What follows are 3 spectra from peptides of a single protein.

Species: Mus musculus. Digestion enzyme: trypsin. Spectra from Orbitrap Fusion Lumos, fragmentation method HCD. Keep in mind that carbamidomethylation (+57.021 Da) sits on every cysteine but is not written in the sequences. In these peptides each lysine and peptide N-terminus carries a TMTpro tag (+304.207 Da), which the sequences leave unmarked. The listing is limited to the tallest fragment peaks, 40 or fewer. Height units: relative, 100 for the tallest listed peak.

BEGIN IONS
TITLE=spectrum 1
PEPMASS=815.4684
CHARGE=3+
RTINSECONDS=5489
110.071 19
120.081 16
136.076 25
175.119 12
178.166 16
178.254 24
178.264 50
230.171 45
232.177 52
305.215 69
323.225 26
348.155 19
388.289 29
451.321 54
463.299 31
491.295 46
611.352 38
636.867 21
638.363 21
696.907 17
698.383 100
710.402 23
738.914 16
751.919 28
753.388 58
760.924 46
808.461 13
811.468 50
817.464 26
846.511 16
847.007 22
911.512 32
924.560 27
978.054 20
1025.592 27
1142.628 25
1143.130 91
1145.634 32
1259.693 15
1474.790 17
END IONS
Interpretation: WFDKSFTLISCK 99%
Peak identities: 120.081: Imm-F | 305.215: cleaved tag | 451.321: y1 | 463.299: a1 | 491.295: b1 | 611.352: y2 | 636.867: b5²⁺ | 638.363: b2 | 698.383: y3 | 710.402: b6²⁺ | 751.919: b7-H2O²⁺ | 753.388: b3 | 760.924: b7²⁺ | 808.461: b8-H2O²⁺ | 811.468: y4 | 817.464: b8²⁺ | 846.511: y9²⁺ | 847.007: y9²⁺ M+1 | 924.560: y5 | 1025.592: y6 | 1259.693: y8

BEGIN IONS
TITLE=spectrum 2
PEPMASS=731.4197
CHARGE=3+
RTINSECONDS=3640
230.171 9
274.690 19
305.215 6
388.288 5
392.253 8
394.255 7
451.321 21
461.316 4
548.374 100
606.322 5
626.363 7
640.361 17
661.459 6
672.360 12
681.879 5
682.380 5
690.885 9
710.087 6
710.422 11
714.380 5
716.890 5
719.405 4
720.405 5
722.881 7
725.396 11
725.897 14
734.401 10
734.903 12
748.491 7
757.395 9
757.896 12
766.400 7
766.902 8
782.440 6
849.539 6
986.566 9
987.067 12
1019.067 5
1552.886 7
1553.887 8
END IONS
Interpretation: RPM[+15.9949]LYSFQTSLPK 99%
Peak identities: 274.690: y2²⁺ | 305.215: cleaved tag | 451.321: y1 | 461.316: b1 | 548.374: y2 | 661.459: y3 | 672.360: b8²⁺ | 710.087: prec-CH4SO³⁺ | 710.422: prec-CH4SO³⁺ M+1 | 722.881: b9²⁺ | 748.491: y4 | 757.395: b10-H2O²⁺ | 757.896: b10-H2O²⁺ M+1 | 766.400: b10²⁺ | 766.902: b10²⁺ M+1 | 849.539: y5

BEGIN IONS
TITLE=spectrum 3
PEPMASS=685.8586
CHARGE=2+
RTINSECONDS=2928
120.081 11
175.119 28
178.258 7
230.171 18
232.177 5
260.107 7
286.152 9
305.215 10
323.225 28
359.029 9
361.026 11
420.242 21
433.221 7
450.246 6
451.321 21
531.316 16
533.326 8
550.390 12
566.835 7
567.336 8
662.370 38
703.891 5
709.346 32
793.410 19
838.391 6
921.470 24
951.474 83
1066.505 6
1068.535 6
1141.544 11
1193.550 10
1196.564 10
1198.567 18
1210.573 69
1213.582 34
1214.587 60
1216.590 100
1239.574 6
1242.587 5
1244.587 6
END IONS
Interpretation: DLEMQFQR 99%
Peak identities: 120.081: Imm-F | 175.119: y1 | 286.152: y2-NH3 | 305.215: cleaved tag | 420.242: b1 | 433.221: y3-NH3 | 450.246: y3 | 533.326: b2 | 662.370: b3 | 709.346: y5 | 793.410: b4 | 838.391: y6 | 921.470: b5 | 951.474: y7 | 1068.535: b6

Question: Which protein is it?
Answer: Carnitine O-palmitoyltransferase 1, muscle isoform (Cpt1b, Q924X2).

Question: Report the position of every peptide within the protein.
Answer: RPMLYSFQTSLPK (163-175), DLEMQFQR (359-366), WFDKSFTLISCK (452-463).

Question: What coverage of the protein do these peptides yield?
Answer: The sequence coverage is 33 of 772 residues, equal to 4%.